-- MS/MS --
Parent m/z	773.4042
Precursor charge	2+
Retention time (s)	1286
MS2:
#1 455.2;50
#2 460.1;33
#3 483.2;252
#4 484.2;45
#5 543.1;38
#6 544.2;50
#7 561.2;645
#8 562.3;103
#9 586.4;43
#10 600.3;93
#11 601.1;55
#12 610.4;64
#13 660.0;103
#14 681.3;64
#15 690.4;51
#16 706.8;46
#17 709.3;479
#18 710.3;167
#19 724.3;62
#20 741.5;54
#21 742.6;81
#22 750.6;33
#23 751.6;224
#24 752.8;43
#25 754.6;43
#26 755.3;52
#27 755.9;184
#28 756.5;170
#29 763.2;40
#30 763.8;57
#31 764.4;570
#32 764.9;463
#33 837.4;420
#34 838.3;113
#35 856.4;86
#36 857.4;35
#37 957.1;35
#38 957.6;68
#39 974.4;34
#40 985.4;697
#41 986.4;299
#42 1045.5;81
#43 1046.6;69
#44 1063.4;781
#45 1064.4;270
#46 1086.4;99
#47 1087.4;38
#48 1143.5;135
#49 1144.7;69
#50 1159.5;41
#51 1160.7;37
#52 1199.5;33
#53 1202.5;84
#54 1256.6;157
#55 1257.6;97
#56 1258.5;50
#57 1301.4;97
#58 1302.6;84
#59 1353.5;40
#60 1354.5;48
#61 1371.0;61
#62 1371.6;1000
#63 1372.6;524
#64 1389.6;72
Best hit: VQVRPEFETGIDR 99%
PTMs: none
Chemical formula: C67H108N20O22
Calculated monoisotopic mass: 1544.7947 Da
Matched intensity: 73%
Cleavages seen: 10 of 12
Species: Halobacterium salinarum
Neutral mass: 1544.794 Da
Order not fixed by the main ion series: V1-Q2, P5-E6
What each peak is:
m/z 1371.6: b12
m/z 1063.4: y9
m/z 985.4: b8
m/z 561.2: y5
m/z 764.4: parent-H2O++
m/z 1372.6: b12 isotope
m/z 709.3: b6
m/z 837.4: y7
m/z 986.4: b8 isotope
m/z 1064.4: y9 isotope
m/z 483.2: b4
m/z 710.3: b6 isotope
m/z 1256.6: b11
m/z 1143.5: b10
m/z 660.0: y11++
m/z 1086.4: b9
m/z 1257.6: b11 isotope
m/z 856.4: b7
m/z 1202.5: y10-NH3
m/z 1045.5: y9-H2O
m/z 1144.7: b10 isotope
m/z 610.4: y10++
m/z 690.4: y6
m/z 455.2: a4
m/z 544.2: y5-NH3
m/z 484.2: b4 isotope
m/z 543.1: y5-H2O
m/z 1087.4: b9 isotope
m/z 857.4: b7 isotope
m/z 460.1: y4

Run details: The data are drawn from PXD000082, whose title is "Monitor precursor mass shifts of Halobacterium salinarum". The study's record names Halobacterium salinarum and Homo sapiens. Sample details: strain: NRC-1; material: gas vesicle-depleted cell lysate; medium: complex Halobacterium medium with trace metals (CM+). Peptides were produced with trypsin as the protease. Spectra were recorded on LTQ Orbitrap using CID fragmentation. Low-resolution MS/MS; allow 0.5 m/z on fragment masses.